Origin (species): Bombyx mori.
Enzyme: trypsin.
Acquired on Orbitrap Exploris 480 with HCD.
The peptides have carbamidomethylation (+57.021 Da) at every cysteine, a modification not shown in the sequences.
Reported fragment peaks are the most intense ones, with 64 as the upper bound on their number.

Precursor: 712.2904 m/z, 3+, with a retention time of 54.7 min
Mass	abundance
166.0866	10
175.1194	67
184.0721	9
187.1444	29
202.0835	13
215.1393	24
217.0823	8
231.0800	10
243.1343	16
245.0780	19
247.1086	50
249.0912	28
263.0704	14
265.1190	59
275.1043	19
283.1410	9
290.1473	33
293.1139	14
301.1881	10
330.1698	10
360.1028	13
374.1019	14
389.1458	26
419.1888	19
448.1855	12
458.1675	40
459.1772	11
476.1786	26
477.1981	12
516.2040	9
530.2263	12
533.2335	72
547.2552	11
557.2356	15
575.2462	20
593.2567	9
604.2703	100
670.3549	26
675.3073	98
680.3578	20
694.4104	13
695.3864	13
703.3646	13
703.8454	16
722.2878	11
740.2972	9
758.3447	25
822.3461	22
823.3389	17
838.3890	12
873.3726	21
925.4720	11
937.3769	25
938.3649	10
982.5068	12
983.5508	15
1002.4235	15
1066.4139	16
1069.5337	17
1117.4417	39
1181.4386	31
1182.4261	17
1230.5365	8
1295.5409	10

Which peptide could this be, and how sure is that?
EYNSVM[Oxidation]TLDEDM[Oxidation]AANEDR
Confidence: high, 99%

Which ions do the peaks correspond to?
{"y1": 175.1194, "int NS-H2O": 184.0721, "int TL-CO": 187.1444, "int NS": 202.0835, "int TL": 215.1393, "int DE-CO": 217.0823, "int M[Oxidation]T-H2O": 231.0800, "int DE": 245.0780, "int M[Oxidation]T": 249.0912, "int DM[Oxidation]": 263.0704, "a2": 265.1190, "b2-H2O": 275.1043, "y2": 290.1473, "b2": 293.1139, "int TLD": 330.1698, "int DED": 360.1028, "b3-H2O": 389.1458, "y3": 419.1888, "int NSVM[Oxidation]": 448.1855, "b4-H2O": 476.1786, "y4-NH3": 516.2040, "y4": 533.2335, "b5-H2O": 575.2462, "b5": 593.2567, "y5": 604.2703, "y6": 675.3073, "b6-H2O": 722.2878, "b6": 740.2972, "y7-CH4SO": 758.3447, "y7": 822.3461, "b7-H2O": 823.3389, "y8-CH4SO": 873.3726, "y8": 937.3769, "y9": 1066.4139, "y10-CH4SO": 1117.4417, "y10": 1181.4386}